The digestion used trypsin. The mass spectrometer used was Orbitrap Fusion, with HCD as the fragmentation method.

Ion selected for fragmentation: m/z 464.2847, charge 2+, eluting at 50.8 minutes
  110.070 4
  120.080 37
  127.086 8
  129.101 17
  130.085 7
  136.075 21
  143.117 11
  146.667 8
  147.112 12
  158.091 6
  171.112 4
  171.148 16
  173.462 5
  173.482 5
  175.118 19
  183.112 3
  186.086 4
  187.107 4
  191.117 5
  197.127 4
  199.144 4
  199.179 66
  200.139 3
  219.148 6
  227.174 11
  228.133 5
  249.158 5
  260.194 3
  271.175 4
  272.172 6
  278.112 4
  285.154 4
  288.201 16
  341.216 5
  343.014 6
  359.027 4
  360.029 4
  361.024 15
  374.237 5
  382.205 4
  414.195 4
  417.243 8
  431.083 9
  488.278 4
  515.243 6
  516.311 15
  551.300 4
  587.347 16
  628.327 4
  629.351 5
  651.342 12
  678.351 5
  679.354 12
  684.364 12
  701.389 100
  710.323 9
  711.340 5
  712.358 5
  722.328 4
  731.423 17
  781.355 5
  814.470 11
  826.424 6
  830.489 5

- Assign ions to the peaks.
  y6 at 701.389, a2 at 199.179, y1 at 175.118, y2 at 288.201, y5 at 587.347, y4 at 516.311, y6-NH3 at 684.364, b2 at 227.174, int(AV-CO) at 143.117, y7 at 814.470, y3 at 417.243, y1-NH3 at 158.091, b3 at 341.216, int(IN) at 228.133, int(NAVE) at 414.195, int(NA) at 186.086, y2-NH3 at 271.175, int(AV) at 171.112, int(NAV) at 285.154, int(IN-CO) at 200.139

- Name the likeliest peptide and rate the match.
  LINAVELR
Estimated probability: 0.99

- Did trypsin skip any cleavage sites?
  Count: 0.

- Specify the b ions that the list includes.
  b2 and b3.

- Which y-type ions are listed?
  y1, y2, y3, y4, y5, y6 and y7.

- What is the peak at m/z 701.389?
  m/z 701.389 is due to y6, that is, the last 6 residues (NAVELR), charge 1+.